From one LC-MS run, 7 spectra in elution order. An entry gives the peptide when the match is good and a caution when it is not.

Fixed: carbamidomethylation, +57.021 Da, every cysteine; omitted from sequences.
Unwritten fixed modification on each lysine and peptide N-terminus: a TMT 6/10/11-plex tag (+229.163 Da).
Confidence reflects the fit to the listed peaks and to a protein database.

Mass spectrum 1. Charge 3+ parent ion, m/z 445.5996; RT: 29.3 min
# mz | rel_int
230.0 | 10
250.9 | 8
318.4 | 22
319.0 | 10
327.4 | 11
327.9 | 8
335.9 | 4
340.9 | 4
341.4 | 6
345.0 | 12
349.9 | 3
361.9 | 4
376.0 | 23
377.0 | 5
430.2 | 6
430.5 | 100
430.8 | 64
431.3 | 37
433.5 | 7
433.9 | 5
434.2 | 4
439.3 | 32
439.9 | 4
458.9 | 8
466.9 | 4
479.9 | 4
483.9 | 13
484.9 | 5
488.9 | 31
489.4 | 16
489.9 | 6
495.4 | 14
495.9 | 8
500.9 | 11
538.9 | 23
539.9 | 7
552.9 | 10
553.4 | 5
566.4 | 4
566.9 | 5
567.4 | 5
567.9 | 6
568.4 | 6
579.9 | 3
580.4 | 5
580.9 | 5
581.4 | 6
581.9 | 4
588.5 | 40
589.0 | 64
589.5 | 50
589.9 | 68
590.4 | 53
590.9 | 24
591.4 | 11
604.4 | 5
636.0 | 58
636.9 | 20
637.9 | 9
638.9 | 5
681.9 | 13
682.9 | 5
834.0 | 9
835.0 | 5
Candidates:
1) DRPTPYK - 0.85
2) something else - 0.15
Calculated monoisotopic mass: 1333.7760 Da; Observed mass: 1333.777 Da
Marked peaks:
m/z 376.0: y1 +K
m/z 538.9: y2 +Y
m/z 636.0: y3 +P
m/z 318.4: y3 2+
m/z 834.0: y5 +PT
m/z 495.4: y6 2+ +R
m/z 345.0: b1 +D
m/z 500.9: b2 +R
m/z 250.9: b2 2+
m/z 349.9: b4 2+ +PT
m/z 483.9: b2-NH3
m/z 439.3: precursor-H2O 3+
m/z 377.0: y1 iso1
m/z 484.9: b2-NH3 iso1
m/z 539.9: y2 iso1
m/z 636.9: y3 iso1
m/z 835.0: y5 iso1

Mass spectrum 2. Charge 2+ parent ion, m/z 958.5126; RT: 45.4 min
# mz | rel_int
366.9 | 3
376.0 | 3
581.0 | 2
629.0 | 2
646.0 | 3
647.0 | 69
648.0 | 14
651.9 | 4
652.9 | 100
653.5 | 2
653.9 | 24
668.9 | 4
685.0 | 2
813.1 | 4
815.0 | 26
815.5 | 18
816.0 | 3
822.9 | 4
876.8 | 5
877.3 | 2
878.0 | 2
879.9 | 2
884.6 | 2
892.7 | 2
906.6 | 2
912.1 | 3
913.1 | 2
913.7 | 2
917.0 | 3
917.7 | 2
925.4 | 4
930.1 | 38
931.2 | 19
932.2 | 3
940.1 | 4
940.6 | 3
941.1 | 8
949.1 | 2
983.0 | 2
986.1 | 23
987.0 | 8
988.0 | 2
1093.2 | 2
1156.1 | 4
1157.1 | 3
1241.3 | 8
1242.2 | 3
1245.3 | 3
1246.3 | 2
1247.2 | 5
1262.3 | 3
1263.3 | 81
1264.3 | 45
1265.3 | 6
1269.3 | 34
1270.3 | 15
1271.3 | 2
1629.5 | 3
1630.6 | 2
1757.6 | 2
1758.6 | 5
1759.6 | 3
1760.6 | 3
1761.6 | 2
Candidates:
1) GPPGDP(ox)GYP(ox)GIP(ox)GTK - 0.45
2) something else - 0.55
Observed mass: 1915.011 Da
Marked peaks:
m/z 376.0: y1 +K
m/z 647.0: y4 +P(ox)GT
m/z 930.1: y7 +P(ox)GI
m/z 1093.2: y8 +Y
m/z 1263.3: y10 +P(ox)G
m/z 1629.5: y14
m/z 815.0: y14 2+
m/z 652.9: b5
m/z 822.9: b7 +P(ox)G
m/z 986.1: b8 +Y
m/z 1156.1: b10 +P(ox)G
m/z 1269.3: b11 +I
m/z 629.0: y4-H2O
m/z 912.1: y7-H2O
m/z 1245.3: y10-H2O
m/z 1241.3: a11
m/z 949.1: precursor-H2O 2+
m/z 648.0: y4 iso1
m/z 931.2: y7 iso1
m/z 987.0: b8 iso1
m/z 1157.1: b10 iso1
m/z 1264.3: y10 iso1
m/z 1270.3: b11 iso1
m/z 1630.6: y14 iso1

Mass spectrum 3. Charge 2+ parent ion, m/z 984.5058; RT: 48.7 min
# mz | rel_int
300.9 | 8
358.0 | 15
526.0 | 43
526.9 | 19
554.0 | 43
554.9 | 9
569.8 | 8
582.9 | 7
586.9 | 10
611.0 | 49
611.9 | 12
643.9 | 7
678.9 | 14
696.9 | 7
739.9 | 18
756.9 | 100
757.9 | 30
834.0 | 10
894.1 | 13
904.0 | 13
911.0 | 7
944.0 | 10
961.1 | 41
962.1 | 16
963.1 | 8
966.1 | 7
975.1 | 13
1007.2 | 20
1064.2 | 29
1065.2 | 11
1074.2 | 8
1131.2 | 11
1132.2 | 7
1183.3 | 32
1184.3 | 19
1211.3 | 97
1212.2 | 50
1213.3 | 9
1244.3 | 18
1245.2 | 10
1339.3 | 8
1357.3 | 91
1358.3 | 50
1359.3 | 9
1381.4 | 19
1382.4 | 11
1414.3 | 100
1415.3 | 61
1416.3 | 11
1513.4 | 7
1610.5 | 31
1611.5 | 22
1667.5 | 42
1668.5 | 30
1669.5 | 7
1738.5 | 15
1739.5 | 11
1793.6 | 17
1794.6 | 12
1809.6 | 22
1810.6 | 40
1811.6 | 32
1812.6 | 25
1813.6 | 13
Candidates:
1) AGPVGP(ox)P(ox)GLGFP(ox)GP(ox)P(ox)GER - 0.75
2) something else - 0.25
Observed mass: 1966.997 Da
Marked peaks:
m/z 586.9: y5
m/z 643.9: y6 +G
m/z 756.9: y7 +P(ox)
m/z 904.0: y8 +F
m/z 961.1: y9 +G
m/z 1074.2: y10 +L
m/z 1131.2: y11 +G
m/z 1244.3: y12 +P(ox)
m/z 1357.3: y13 +P(ox)
m/z 678.9: y13 2+
m/z 1414.3: y14 +G
m/z 1513.4: y15 +V
m/z 1610.5: y16 +P
m/z 1667.5: y17 +G
m/z 834.0: y17 2+
m/z 300.9: b1 +A
m/z 358.0: b2 +G
m/z 554.0: b4 +PV
m/z 611.0: b5 +G
m/z 894.1: b8 +P(ox)P(ox)G
m/z 1007.2: b9 +L
m/z 1064.2: b10 +G
m/z 1211.3: b11 +F
m/z 1381.4: b13 +P(ox)G
m/z 1793.6: b17
m/z 569.8: y5-NH3
m/z 739.9: y7-NH3
m/z 944.0: y9-NH3
m/z 1339.3: y13-H2O
m/z 582.9: a5
m/z 975.1: precursor-H2O 2+
m/z 554.9: b4 iso1
m/z 611.9: b5 iso1
m/z 757.9: y7 iso1
m/z 962.1: y9 iso1
m/z 1065.2: b10 iso1
m/z 1132.2: y11 iso1
m/z 1212.2: b11 iso1
m/z 1245.2: y12 iso1
m/z 1358.3: y13 iso1
m/z 1382.4: b13 iso1
m/z 1415.3: y14 iso1
m/z 1611.5: y16 iso1
m/z 1668.5: y17 iso1
m/z 1794.6: b17 iso1

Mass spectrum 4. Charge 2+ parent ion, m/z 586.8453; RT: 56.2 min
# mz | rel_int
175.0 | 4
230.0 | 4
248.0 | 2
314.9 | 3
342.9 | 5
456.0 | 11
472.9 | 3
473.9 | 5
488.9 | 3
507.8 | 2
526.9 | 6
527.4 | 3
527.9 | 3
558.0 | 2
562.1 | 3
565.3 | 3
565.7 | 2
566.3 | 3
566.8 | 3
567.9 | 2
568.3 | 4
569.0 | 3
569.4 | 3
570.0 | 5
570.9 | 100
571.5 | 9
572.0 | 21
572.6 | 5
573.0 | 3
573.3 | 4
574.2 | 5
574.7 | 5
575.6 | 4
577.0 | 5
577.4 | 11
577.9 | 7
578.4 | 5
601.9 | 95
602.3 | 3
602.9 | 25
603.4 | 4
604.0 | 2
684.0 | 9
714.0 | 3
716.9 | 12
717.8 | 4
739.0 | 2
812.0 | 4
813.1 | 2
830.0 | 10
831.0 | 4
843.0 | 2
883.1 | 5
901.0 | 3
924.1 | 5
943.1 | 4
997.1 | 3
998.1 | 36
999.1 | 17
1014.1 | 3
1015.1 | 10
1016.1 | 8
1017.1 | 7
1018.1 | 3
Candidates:
1) LLDLQAN(deam)R - 0.95
Calculated monoisotopic mass: 1171.6764 Da; Observed mass: 1171.676 Da
Marked peaks:
m/z 488.9: y4
m/z 601.9: y5 +L
m/z 716.9: y6 +D
m/z 830.0: y7 +L
m/z 342.9: b1 +L
m/z 456.0: b2 +L
m/z 570.9: b3 +D
m/z 684.0: b4 +L
m/z 883.1: b6 +QA
m/z 998.1: b7 +N(deam)
m/z 314.9: a1
m/z 577.4: precursor-H2O 2+
m/z 717.8: y6 iso1
m/z 831.0: y7 iso1
m/z 999.1: b7 iso1

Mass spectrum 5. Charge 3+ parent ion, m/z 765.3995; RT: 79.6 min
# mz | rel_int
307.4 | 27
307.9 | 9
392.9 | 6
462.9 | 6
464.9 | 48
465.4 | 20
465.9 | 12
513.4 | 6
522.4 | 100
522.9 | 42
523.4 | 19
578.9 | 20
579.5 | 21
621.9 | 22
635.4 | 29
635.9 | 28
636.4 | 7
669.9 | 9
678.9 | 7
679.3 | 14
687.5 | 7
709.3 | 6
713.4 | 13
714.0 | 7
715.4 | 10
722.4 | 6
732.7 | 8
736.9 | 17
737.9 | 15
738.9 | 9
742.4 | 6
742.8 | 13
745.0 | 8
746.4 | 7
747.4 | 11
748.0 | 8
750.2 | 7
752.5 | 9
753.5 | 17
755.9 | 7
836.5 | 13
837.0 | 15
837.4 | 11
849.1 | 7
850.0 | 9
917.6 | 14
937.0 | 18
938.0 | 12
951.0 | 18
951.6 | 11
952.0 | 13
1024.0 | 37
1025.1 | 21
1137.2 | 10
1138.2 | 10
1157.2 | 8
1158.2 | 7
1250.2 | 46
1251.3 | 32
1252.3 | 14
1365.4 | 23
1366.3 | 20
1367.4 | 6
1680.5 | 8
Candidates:
1) RIDLSN(deam)N(deam)LISSIDNDAFR - 0.80
2) something else - 0.20
Observed mass: 2293.177 Da
Marked peaks:
m/z 392.9: y3 +AFR
m/z 621.9: y5 +ND
m/z 736.9: y6 +D
m/z 850.0: y7 +I
m/z 937.0: y8 +S
m/z 1024.0: y9 +S
m/z 1137.2: y10 +I
m/z 1250.2: y11 +L
m/z 1365.4: y12 +N(deam)
m/z 1680.5: y15 +LSN(deam)
m/z 307.4: b3 2+ +RID
m/z 464.9: b6 2+ +LSN(deam)
m/z 522.4: b7 2+ +N(deam)
m/z 1157.2: b8 +L
m/z 579.5: b8 2+
m/z 635.4: b9 2+ +I
m/z 679.3: b10 2+ +S
m/z 837.0: b13 2+ +SID
m/z 951.0: b15 2+ +ND
m/z 669.9: b10-H2O 2+
m/z 938.0: y8 iso1
m/z 1025.1: y9 iso1
m/z 1158.2: b8 iso1
m/z 1251.3: y11 iso1
m/z 1366.3: y12 iso1

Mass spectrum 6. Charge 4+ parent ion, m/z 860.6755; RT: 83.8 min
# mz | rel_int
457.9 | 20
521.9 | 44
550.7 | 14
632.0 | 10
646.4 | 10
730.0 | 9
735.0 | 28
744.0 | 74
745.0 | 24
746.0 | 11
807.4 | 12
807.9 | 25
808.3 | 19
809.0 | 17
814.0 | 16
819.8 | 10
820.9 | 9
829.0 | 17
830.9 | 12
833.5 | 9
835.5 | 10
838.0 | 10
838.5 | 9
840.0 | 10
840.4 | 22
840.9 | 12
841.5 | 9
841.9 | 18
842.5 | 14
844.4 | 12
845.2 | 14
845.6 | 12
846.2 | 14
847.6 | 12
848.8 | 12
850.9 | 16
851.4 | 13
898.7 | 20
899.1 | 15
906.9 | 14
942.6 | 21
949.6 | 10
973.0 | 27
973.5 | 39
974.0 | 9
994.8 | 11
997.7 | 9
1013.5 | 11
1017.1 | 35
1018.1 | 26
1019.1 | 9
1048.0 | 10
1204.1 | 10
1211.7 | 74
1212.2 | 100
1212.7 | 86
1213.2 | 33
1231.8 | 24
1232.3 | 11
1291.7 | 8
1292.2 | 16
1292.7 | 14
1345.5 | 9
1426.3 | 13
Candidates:
1) IN(deam)GTQICPN(deam)DLVAFHDFSSDLENVPHLR - 0.20
2) IN(deam)GTQICPNDLVAFHDFSSDLENVPHLR via the M+1 peak - 0.10
3) IN(deam)GTQ(deam)ICPNDLVAFHDFSSDLENVPHLR - 0.10
4) something else - 0.60
Observed mass: 3438.673 Da
Marked peaks, assuming the first:
m/z 521.9: y4
m/z 735.0: y6 +NV
m/z 833.5: y14 2+
m/z 906.9: y15 2+ +F
m/z 942.6: y16 2+ +A
m/z 1048.0: y18 2+ +LV
m/z 1211.7: y21 2+ +PN(deam)D
m/z 808.3: y21 3+
m/z 1292.2: y22 2+ +C
m/z 457.9: b2 +IN(deam)
m/z 744.0: b5 +GTQ
m/z 1017.1: b7 +IC
m/z 1231.8: b20 2+
m/z 745.0: b5 iso1
m/z 1018.1: b7 iso1

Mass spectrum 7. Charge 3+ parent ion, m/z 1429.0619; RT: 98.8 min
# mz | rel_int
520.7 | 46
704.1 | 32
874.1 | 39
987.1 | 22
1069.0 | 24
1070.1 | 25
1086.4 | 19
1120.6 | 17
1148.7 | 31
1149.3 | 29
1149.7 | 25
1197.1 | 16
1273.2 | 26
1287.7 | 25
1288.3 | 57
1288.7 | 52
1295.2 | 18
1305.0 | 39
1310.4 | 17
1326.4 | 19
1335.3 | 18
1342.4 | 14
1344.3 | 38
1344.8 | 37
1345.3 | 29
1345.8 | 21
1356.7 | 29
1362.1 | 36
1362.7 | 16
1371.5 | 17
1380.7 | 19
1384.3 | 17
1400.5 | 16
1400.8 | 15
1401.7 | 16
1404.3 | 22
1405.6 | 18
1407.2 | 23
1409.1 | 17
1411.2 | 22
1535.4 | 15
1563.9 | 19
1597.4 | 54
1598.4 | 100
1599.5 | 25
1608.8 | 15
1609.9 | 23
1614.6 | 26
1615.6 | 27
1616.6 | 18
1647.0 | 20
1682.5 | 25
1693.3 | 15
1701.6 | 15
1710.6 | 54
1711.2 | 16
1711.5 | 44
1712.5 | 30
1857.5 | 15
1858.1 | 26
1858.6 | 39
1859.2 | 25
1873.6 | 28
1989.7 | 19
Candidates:
1) DSDMDYIQTDAIINYGNSGGPLVN(deam)LDGEVIGINTLK via the M+1 peak - 0.25
2) DSDMDYIQTDAIIN(deam)YGNSGGPLVNLDGEVIGINTLK via the M+1 peak - 0.05
3) something else - 0.70
Observed mass: 4284.164 Da (M+1 peak)
Marked peaks, assuming the first:
m/z 704.1: y4
m/z 874.1: y6 +GI
m/z 1086.4: y8 +VI
m/z 1120.6: y20 2+
m/z 1148.7: y21 2+ +G
m/z 1287.7: y23 2+ +NY
m/z 1344.3: y24 2+ +I
m/z 1400.5: y25 2+ +I
m/z 1069.0: b7
m/z 1197.1: b8 +Q
m/z 1597.4: b12
m/z 1710.6: b13 +I
m/z 1682.5: a13

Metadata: The sample originates from Homo sapiens. Capsules decellularized, lysed in SDS, S-trap trypsin digestion, TMT 11-plex labeling, pH 9 reversed-phase step elution by ACN percentage, then low-pH C18 nanoLC on Orbitrap Fusion with MS3 reporter detection. Sample conditions: material: lens capsule; fraction: 23% acetonitrile elution step. For digestion, trypsin was used. Instrument = Orbitrap Fusion; fragmentation = CID. Fragment masses are of low resolution, good to about 0.5 m/z.